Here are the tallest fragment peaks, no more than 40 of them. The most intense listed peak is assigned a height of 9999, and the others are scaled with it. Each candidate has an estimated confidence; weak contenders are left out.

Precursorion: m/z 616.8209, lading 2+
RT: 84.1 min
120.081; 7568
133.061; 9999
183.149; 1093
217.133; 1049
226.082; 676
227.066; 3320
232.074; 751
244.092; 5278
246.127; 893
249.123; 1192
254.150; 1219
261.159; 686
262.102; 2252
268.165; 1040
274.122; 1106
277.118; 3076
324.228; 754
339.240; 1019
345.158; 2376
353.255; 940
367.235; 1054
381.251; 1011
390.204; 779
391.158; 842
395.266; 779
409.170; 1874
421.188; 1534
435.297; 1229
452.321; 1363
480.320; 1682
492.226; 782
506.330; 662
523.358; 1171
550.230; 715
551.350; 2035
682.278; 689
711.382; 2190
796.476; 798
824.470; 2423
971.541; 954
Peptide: VGPLLAC(+57.02)LFEN, very strong
Formula: C56H89N13O16S | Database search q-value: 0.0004 | Measured neutral mass: 1231.627 Da
What each peak is: 120.081 = imm F | 133.061 = y1 | 232.074 = internal AC(+57.02) | 244.092 = y2-H2O | 246.127 = internal C(+57.02)L-CO | 249.123 = internal FE-CO | 254.150 = b3 | 261.159 = internal LF | 262.102 = y2 | 268.165 = internal GPL | 274.122 = internal C(+57.02)L | 277.118 = internal FE | 324.228 = internal PLL | 339.240 = a4 | 345.158 = internal LAC(+57.02) | 367.235 = b4 | 381.251 = internal GPLL | 390.204 = internal LFE | 391.158 = y3-H2O | 395.266 = internal PLLA | 409.170 = y3 | 421.188 = internal C(+57.02)LF | 452.321 = a5 | 480.320 = b5 | 492.226 = internal AC(+57.02)LF | 523.358 = a6 | 550.230 = internal C(+57.02)LFE | 551.350 = b6 | 682.278 = y5 | 711.382 = b7 | 796.476 = a8 | 824.470 = b8 | 971.541 = b9

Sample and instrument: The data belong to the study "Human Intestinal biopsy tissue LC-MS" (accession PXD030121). The biological source of the sample is Homo sapiens. The digestion used trypsin. Instrument used: Orbitrap Exploris 480. Fragmentation used: HCD.